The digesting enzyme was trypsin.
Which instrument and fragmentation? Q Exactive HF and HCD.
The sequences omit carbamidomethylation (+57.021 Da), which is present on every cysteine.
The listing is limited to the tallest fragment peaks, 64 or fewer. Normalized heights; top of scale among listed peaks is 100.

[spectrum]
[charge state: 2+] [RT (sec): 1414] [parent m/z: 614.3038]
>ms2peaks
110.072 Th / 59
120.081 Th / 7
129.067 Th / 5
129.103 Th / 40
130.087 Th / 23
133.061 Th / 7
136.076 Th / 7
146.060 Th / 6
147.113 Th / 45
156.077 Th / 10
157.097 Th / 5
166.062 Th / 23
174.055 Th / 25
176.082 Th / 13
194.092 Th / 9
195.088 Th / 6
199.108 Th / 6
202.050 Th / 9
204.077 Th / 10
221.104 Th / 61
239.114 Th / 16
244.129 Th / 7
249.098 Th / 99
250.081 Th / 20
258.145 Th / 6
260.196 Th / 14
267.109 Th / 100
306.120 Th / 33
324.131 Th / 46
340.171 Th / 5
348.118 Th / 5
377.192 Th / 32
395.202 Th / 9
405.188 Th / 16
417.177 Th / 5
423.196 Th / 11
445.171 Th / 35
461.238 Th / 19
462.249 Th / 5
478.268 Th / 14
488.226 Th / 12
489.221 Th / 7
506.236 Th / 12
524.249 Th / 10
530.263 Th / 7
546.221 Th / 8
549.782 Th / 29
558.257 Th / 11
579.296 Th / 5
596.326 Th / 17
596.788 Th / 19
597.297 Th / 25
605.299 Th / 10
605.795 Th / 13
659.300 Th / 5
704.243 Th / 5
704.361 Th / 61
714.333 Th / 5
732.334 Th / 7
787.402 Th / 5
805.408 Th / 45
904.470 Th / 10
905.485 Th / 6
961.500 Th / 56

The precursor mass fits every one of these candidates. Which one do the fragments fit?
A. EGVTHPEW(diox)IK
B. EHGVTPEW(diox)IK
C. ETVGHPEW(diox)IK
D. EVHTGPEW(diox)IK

EHGVTPEW(diox)IK, listed as B. Matched b and y ions stand at 6 for A, 12 for B, 6 for C and 6 for D.

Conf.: highly likely
Marked peaks: {"110.072": "Imm-H", "129.103": "y1-H2O", "130.087": "y1-NH3", "147.113": "y1", "157.097": "GV internal", "195.088": "HG internal", "199.108": "TP internal", "239.114": "a2", "249.098": "b2-H2O", "258.145": "GVT internal", "260.196": "y2", "267.109": "b2", "306.120": "b3-H2O", "324.131": "b3", "348.118": "EW(diox) internal", "395.202": "a4", "405.188": "b4-H2O", "423.196": "b4", "445.171": "PEW(diox) internal", "461.238": "y3-NH3", "478.268": "y3", "506.236": "b5-H2O", "524.249": "b5", "546.221": "TPEW(diox) internal", "549.782": "y9++", "558.257": "PEW(diox)I internal", "605.299": "precursor-H2O++", "605.795": "precursor-NH3++", "704.361": "y5", "732.334": "b7-H2O", "787.402": "y6-H2O", "805.408": "y6", "904.470": "y7", "961.500": "y8"}